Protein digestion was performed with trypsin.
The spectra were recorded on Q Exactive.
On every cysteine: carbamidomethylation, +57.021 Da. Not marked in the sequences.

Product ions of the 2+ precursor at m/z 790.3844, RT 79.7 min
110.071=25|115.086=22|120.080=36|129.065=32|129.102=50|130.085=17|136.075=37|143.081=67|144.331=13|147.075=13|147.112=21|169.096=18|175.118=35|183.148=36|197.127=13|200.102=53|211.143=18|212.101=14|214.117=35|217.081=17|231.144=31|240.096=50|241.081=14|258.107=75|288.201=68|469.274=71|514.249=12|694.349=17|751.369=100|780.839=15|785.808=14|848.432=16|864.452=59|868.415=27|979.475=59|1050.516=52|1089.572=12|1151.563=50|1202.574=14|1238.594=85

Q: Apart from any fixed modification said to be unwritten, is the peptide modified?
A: No, there is none to report.

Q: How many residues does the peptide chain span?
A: It has 16 residues.

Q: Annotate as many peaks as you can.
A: 175.118 y1 +R, 288.201 y2 +L, 694.349 y6, 751.369 y7 +G, 864.452 y8 +I, 979.475 y9 +D, 1050.516 y10 +A, 1151.563 y11 +T, 1238.594 y12 +S, 143.081 b2 +AA, 214.117 b3 +A, 868.415 b10-H2O, 115.086 a2, 200.102 int AQ, 120.080 imm. F

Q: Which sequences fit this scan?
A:
1) AAAQSTADIGGFSDLR 90%